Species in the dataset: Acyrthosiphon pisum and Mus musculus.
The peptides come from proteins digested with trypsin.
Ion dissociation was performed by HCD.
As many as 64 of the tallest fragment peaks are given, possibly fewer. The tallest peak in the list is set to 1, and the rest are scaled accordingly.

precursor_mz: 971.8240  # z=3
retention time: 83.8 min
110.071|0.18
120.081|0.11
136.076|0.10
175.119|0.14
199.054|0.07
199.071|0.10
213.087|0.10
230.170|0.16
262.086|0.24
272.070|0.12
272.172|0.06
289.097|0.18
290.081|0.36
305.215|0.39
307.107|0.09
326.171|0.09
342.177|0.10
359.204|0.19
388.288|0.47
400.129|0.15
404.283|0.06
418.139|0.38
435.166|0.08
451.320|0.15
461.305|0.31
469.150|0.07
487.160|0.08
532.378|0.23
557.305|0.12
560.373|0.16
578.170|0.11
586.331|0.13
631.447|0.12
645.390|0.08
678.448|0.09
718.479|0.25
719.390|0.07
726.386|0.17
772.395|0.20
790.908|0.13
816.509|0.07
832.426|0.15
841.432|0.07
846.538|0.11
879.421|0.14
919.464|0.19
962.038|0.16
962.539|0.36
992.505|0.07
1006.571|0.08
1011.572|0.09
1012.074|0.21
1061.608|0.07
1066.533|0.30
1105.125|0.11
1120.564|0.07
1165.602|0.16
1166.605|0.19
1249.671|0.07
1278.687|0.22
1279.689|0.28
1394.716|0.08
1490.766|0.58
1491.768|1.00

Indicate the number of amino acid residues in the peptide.
22 residues long.

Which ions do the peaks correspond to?
m/z 175.119: y1
m/z 359.204: y3
m/z 586.331: y5
m/z 772.395: y7
m/z 919.464: y8
m/z 1066.533: y9
m/z 1165.602: y10
m/z 1278.687: y11
m/z 1490.766: y13
m/z 962.038: y14(2+)
m/z 1011.572: y15(2+)
m/z 290.081: b2
m/z 418.139: b3
m/z 578.170: b4
m/z 342.177: y3-NH3
m/z 272.070: b2-H2O
m/z 400.129: b3-H2O
m/z 262.086: a2
m/z 326.171: internal-PDI
m/z 631.447: internal-VVK(+304.21)
m/z 645.390: internal-K(+304.21)PD
m/z 718.479: internal-SVVK(+304.21)
m/z 120.081: imm. F
m/z 305.215: whole tag
m/z 962.539: y14(2+) 13C
m/z 1166.605: y10 13C
m/z 1279.689: y11 13C
m/z 1491.768: y13 13C

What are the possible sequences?
- C(+57.02)EQC(+57.02)QSVVK(+304.21)PDIVFFGENLPSR (firm, 99%)

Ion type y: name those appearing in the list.
y1, y3, y5, y7, y8, y9, y10, y11, y13, y14 and y15.

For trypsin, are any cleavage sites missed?
Missed sites: 0.